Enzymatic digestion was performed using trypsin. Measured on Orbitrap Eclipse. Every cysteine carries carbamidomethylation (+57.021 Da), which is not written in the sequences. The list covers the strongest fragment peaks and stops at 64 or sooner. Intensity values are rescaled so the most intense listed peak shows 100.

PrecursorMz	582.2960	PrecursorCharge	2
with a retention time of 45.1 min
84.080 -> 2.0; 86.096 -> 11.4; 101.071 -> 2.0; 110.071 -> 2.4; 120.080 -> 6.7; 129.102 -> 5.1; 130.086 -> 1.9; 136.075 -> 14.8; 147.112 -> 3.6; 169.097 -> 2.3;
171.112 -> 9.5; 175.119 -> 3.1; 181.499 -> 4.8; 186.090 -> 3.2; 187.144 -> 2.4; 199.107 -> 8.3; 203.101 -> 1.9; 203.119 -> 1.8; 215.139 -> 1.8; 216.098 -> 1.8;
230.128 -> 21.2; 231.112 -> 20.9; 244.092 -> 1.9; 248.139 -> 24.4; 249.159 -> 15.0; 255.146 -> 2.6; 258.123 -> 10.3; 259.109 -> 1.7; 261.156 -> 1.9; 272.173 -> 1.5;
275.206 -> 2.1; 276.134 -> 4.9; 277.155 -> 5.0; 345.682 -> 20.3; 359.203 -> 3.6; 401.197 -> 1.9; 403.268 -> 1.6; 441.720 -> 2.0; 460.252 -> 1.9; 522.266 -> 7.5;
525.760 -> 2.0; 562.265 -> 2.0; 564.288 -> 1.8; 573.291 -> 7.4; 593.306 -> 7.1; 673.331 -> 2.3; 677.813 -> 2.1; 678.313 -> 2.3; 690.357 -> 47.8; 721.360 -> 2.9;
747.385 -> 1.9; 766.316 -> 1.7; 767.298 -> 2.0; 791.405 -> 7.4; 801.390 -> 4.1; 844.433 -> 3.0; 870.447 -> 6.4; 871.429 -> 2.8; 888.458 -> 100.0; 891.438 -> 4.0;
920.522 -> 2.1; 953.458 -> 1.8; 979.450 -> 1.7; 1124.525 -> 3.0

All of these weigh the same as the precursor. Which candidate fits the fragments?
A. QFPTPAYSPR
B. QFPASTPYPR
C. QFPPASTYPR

The answer is QFPTPAYSPR, option A. The b and y ions that match come to 10 for A, 5 for B and 5 for C.

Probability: 99%
Peak identities:
175.119: y1 +R
272.173: y2 +P
359.203: y3 +S
522.266: y4 +Y
593.306: y5 +A
690.357: y6 +P
345.682: y6(2+)
791.405: y7 +T
888.458: y8 +P
276.134: b2 +QF
255.146: y2-NH3
673.331: y6-NH3
870.447: y8-H2O
871.429: y8-NH3
258.123: b2-H2O
259.109: b2-NH3
101.071: a1
248.139: a2
573.291: precursor-H2O(2+)
169.097: int(PA)
171.112: int(PT-CO)
199.107: int(PT)
120.080: Imm-F
136.075: Imm-Y